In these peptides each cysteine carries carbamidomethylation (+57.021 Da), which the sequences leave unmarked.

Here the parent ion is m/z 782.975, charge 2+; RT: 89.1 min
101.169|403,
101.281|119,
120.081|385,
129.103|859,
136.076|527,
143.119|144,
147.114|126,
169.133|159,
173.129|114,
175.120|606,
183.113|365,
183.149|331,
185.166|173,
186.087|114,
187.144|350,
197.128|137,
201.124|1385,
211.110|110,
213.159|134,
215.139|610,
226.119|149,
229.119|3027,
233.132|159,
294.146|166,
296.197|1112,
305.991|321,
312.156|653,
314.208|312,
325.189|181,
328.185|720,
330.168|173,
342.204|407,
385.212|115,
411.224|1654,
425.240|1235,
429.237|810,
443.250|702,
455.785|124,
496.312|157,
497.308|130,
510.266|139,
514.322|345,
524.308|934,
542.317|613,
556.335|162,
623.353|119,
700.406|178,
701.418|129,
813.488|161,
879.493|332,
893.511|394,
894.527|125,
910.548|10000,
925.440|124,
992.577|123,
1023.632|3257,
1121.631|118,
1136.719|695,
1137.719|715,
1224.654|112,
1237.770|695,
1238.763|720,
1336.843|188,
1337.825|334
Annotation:
175.120,y1 +R
700.406,y6
813.488,y7 +I
910.548,y8 +P
455.785,y8++
1023.632,y9 +I
1136.719,y10 +I
1237.770,y11 +T
1336.843,y12 +V
229.119,b2 +VE
328.185,b3 +V
429.237,b4 +T
542.317,b5 +I
893.511,y8-NH3
211.110,b2-H2O
411.224,b4-H2O
524.308,b5-H2O
201.124,a2
514.322,a5
186.087,internal-GQ
187.144,internal-TI-CO
197.128,internal-TI-H2O
215.139,internal-TI
296.197,internal-VTI-H2O
312.156,internal-EVT-H2O
314.208,internal-VTI
325.189,internal-PIN
330.168,internal-EVT
443.250,internal-EVTI
510.266,internal-PINGQ
623.353,internal-PINGQI
1137.719,y10 isotope
1238.763,y11 isotope
Rank 1: VEVTIIPINGQIIR [99%]
Modifications: none
Formula: C71H125N19O20
Matched intensity: 79%
Backbone bonds with an ion: 8 of 13
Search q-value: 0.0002
Protein: Ribosome hibernation promoting factor (hpf, Q182C9)
Position in protein: 50-63
Species: Clostridioides difficile
Stretches of unproven order: V1-E2, N9-I13

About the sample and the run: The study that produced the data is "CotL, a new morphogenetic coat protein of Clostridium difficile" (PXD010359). Source species: Clostridioides difficile 630. Sample conditions: strain: 630; material: spores; extract: total spore proteins, urea 8 M. Digestion: trypsin. Spectra were recorded on Q Exactive HF using HCD fragmentation.